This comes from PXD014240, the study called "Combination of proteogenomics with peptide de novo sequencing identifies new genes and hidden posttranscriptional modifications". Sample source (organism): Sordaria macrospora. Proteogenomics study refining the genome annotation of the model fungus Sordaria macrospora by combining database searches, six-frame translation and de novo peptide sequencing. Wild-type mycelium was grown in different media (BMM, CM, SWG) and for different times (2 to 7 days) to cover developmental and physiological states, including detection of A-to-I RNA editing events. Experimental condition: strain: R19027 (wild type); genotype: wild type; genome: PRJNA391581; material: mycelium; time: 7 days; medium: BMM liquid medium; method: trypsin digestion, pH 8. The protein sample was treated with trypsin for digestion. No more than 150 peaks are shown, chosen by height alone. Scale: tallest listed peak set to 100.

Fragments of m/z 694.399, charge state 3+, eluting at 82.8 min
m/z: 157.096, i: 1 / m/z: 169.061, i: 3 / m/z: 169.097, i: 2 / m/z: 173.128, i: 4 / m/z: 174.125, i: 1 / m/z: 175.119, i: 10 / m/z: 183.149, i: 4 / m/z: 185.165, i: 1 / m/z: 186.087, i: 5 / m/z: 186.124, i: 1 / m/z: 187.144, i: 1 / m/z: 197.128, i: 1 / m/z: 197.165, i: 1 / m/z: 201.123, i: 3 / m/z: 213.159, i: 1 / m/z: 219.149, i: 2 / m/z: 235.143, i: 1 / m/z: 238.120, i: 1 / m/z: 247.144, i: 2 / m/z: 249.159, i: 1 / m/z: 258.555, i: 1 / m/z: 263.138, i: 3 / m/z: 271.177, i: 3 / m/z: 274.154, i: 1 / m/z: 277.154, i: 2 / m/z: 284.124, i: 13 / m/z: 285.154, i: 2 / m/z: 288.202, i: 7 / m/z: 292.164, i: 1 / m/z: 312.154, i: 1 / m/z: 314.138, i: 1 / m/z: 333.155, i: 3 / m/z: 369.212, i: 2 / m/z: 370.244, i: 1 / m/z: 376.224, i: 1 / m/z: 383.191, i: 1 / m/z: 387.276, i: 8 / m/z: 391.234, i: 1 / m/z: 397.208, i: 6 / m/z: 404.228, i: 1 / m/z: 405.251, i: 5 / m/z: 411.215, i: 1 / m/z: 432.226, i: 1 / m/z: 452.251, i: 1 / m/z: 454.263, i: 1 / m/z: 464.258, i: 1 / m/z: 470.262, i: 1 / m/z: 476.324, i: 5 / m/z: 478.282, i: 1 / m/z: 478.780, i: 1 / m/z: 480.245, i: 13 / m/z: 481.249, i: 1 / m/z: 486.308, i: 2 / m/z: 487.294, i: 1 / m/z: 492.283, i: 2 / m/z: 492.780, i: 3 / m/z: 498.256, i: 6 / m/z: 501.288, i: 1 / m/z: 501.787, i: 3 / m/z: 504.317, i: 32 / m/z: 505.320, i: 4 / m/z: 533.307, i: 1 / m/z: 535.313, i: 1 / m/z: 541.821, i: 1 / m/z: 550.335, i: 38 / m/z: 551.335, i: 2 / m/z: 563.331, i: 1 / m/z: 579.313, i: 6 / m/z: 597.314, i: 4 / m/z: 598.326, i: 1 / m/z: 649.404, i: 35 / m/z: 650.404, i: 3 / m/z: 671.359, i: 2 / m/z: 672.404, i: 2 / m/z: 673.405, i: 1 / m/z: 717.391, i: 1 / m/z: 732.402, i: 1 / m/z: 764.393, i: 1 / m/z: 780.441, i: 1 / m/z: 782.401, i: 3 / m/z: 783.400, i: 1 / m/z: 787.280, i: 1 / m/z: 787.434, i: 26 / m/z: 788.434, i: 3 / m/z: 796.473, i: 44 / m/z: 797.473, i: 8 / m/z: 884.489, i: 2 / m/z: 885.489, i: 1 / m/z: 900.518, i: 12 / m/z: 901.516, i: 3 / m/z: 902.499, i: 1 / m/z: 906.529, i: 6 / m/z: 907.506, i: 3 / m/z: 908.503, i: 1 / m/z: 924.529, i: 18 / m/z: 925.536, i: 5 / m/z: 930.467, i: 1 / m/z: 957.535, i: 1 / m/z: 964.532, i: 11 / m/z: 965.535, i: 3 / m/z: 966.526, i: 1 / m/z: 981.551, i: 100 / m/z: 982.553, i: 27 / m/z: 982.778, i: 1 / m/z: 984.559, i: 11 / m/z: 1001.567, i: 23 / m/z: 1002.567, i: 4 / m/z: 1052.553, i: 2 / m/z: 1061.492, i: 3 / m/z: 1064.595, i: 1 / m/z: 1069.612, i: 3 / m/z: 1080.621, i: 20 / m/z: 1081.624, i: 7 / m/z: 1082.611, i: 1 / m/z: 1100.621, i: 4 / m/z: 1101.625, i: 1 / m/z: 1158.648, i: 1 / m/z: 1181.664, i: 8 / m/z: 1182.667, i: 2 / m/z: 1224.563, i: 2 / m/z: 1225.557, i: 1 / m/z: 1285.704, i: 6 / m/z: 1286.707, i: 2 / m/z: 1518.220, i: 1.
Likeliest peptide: KYLVPADLTVGQFVYVIR
P(correct): 99%
Not ruled out: -
Elemental formula: C100H157N23O25
Calculated monoisotopic mass: 2080.1721 Da
Explained intensity: 86%
Bond coverage: 15 of 17
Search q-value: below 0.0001
Observed mass: 2080.175 Da
What each peak is: 157.096 [int VG]; 169.097 [int PA]; 173.128 [int TV-CO]; 175.119 [y1]; 185.165 [int LV-CO]; 186.087 [int GQ]; 197.128 [int VP]; 201.123 [int TV]; 213.159 [int LV]; 219.149 [int FV-CO]; 235.143 [int VY-CO]; 247.144 [int FV]; 249.159 [int YL-CO]; 263.138 [int VY]; 271.177 [y2-NH3]; 274.154 [b2-H2O]; 277.154 [int YL]; 284.124 [int PAD]; 285.154 [int VGQ]; 288.202 [y2]; 292.164 [b2]; 333.155 [int GQF]; 370.244 [y3-NH3]; 376.224 [int YLV]; 383.191 [int VPAD]; 387.276 [y3]; 397.208 [int PADL]; 405.251 [b3]; 432.226 [int VGQF]; 454.263 [y7-NH3++]; 476.324 [a4]; 486.308 [b4-H2O]; 487.294 [b4-NH3]; 492.283 [b9-H2O++]; 492.780 [b9-NH3++]; 498.256 [int PADLT]; 501.288 [b9++]; 504.317 [b4]; 505.320 [b4 iso1]; 533.307 [y4-NH3]; 541.821 [b10-H2O++]; 550.335 [y4]; 551.335 [y4 iso1]; 649.404 [y5]; 650.404 [y5 iso1]; 672.404 [b6]; 673.405 [b6 iso1]; 732.402 [y13-NH3++]; 780.441 [y14-H2O++]; 787.434 [b7]; 788.434 [b7 iso1]; 796.473 [y6]; 797.473 [y6 iso1]; 900.518 [b8]; 901.516 [b8 iso1]; 907.506 [y7-NH3]; 908.503 [y7-NH3 iso1]; 924.529 [y7]; 925.536 [y7 iso1]; 964.532 [y8-NH3]; 965.535 [y8-NH3 iso1]; 981.551 [y8]; 982.553 [y8 iso1]; 1001.567 [b9]; 1002.567 [b9 iso1]; 1080.621 [y9]; 1081.624 [y9 iso1]; 1082.611 [b10-H2O]; 1100.621 [b10]; 1101.625 [b10 iso1]; 1181.664 [y10]; 1182.667 [y10 iso1]; 1285.704 [b12]; 1286.707 [b12 iso1]